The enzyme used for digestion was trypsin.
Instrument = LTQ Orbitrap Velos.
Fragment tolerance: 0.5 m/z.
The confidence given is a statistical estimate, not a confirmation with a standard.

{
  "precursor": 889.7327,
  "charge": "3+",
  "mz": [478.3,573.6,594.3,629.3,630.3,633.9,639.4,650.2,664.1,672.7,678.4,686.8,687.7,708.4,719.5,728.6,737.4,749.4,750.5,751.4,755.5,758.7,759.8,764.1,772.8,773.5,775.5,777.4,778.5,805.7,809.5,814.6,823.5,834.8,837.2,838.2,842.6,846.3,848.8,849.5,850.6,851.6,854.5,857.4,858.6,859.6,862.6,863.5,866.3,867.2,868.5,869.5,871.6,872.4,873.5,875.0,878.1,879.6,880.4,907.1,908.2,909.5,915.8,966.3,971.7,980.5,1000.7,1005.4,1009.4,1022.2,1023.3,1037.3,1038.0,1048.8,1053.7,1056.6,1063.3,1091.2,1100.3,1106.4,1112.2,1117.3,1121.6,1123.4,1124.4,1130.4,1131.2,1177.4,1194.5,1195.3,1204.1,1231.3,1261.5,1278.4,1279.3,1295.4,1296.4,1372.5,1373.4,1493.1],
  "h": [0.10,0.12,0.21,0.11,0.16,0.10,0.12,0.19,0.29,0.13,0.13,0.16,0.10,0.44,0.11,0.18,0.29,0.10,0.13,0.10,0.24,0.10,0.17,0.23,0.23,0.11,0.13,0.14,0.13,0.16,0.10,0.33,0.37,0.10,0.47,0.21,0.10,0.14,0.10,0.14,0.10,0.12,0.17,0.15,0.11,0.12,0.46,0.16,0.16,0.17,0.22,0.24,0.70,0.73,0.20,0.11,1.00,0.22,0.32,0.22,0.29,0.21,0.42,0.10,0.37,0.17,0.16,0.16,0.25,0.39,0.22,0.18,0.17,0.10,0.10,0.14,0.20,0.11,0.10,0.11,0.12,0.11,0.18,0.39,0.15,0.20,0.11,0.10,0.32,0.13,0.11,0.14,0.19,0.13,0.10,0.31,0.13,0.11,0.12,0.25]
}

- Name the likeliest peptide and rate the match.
  GHLDNISNNM[Oxidation]FLTATNAENGEM[Oxidation]NK, probability 0.99

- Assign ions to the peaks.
  y(5)+ (594.3) | y(6)+ (708.4) | y(7)+ (837.2) | y(8)+ (908.2) | y(9)+ (1022.2) | y(10)+ (1123.4) | y(11)+ (1194.5) | y(12)+ (1295.4) | y(18)++ (1009.4) | b(6)+ (650.2) | b(11)++ (630.3) | b(12)+ (1372.5) | b(12)++ (686.8) | b(14)++ (772.8) | b(15)++ (823.5) | b(16)++ (880.4) | b(17)++ (915.8) | b(18)++ (980.5) | b(19)++ (1037.3) | b(21)++ (1130.4) | b(22)++ (1204.1) | b(13)++ or b(7)+ (737.4) | y(7)+ isotope (838.2) | y(9)+ isotope (1023.3) | y(10)+ isotope (1124.4) | y(11)+ isotope (1195.3) | y(12)+ isotope (1296.4) | b(12)+ isotope (1373.4)

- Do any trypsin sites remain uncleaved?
  It has none.

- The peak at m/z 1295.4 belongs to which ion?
  That peak, m/z 1295.4, is y(12)+: the last 12 residues (TATNAENGEMNK), charge 1+.